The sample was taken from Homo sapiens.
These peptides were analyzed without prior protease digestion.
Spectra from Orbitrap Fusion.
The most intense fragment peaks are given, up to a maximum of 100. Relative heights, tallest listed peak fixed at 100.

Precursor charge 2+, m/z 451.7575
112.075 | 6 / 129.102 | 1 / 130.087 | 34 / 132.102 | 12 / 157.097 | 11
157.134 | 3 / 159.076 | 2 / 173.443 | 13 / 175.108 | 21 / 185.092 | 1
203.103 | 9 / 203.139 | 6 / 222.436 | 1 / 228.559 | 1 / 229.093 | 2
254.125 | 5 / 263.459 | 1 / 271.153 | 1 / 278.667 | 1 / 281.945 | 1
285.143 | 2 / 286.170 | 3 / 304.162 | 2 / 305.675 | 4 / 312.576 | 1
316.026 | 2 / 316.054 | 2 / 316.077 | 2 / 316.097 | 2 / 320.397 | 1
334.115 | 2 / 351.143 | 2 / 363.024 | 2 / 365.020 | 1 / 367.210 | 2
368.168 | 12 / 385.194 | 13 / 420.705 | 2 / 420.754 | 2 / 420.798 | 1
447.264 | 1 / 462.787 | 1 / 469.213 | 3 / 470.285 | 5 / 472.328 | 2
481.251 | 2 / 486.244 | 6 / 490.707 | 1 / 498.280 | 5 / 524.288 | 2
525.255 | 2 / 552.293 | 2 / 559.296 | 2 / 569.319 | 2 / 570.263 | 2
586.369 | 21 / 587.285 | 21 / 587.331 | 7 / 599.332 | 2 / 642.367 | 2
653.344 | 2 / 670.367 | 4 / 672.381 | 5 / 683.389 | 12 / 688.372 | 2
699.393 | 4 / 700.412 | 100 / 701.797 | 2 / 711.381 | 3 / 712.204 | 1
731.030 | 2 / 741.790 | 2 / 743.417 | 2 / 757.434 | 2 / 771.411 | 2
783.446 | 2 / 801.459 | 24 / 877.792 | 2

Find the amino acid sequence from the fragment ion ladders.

At charge 2+, a precursor m/z of 451.7575 gives a neutral mass of 901.500 Da.

y series, C-terminal end first, starting from the mass of water plus a proton (19.018):
y1 132.102: +113.084 = L/I
y2 203.139: +71.037 = A
y4 472.328: +269.189 = tentatively L/I + R, order unknown
y5 586.369: +114.041 = N
y6 700.412: +114.043 = N
y7 801.459: +101.047 = T
Going from the last y ion to the whole peptide (MH+): 101.05 = T

b series from the N-terminal end, starting value H+ (1.007):
b2 203.103: +202.096 = tentatively A + M, or C + V, or T + T, order unknown
b 587.285: +384.182 = a gap that this step does not resolve
b 771.411: +184.126 = tentatively A + L/I, order unknown
Step from the final b ion to the whole peptide (MH+ - H2O): 113.09 = L/I

The complement of y 472.328 lies 156.10 from b 587.285: R
The complement of y 203.139 lies 113.09 from b 587.285: L/I

It matches TTNNRIAL, which is 901.498 Da by calculation. These steps cannot tell L from I.

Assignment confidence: 99%
Peaks accounted for: 132.102 is y1, 203.139 is y2, 472.328 is y4, 586.369 is y5, 700.412 is y6, 801.459 is y7, 203.103 is b2, 587.285 is b5, 771.411 is b7, 683.389 is y6-NH3, 783.446 is y7-H2O, 185.092 is b2-H2O, 570.263 is b5-NH3, 285.143 is b5-H2O++, 175.108 is a2, 559.296 is a5, 743.417 is a7, 229.093 is NN internal, 271.153 is NR internal, 385.194 is NNR internal, 486.244 is TNNR internal, 498.280 is NNRI internal